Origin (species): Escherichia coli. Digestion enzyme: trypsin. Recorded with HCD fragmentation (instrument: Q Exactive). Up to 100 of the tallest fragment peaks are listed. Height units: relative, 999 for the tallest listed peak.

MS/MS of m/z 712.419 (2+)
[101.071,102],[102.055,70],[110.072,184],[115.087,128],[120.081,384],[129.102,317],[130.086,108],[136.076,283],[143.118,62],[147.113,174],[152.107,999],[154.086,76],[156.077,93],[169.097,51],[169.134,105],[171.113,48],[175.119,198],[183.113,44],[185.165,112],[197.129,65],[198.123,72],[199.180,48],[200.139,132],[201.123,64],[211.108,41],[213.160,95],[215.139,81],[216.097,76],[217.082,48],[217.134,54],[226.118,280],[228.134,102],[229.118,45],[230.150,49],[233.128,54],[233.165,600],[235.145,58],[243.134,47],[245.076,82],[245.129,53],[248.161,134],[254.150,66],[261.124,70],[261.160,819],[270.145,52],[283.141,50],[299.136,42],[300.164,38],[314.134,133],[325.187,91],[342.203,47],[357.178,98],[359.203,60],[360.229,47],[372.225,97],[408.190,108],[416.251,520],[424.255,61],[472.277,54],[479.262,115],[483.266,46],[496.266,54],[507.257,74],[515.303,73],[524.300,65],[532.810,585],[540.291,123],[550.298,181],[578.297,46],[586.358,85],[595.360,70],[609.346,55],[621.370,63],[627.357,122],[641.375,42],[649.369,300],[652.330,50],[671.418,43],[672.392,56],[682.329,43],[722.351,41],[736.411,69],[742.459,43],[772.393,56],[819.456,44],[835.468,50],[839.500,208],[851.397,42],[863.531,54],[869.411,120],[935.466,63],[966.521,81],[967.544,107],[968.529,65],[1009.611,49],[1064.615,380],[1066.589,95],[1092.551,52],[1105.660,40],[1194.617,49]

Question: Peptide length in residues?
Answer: Its length is 13 residues.

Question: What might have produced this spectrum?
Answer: FLVPQGK(+68.03)AVPATK (prob. 90%)

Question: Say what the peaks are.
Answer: 261.160: b2 | 233.165: a2 | 532.810: y10^2 | 416.251: y4 | 120.081: immonium F | 1064.615: y10 | 129.102: y1-H2O | 649.369: int. PQGK(+68.03)AV | 839.500: y8 | 550.298: int. PQGK(+68.03)A | 147.113: y1 | 248.161: y2 | 479.262: int. PQGK(+68.03) | 130.086: y1-NH3 | 101.071: immonium Q | 325.187: int. VPQ | 586.358: y6 | 524.300: y10-NH3^2 | 424.255: int. GK(+68.03)AV | 270.145: int. PAT | 283.141: int. PQG | 230.150: y2-H2O | 360.229: b3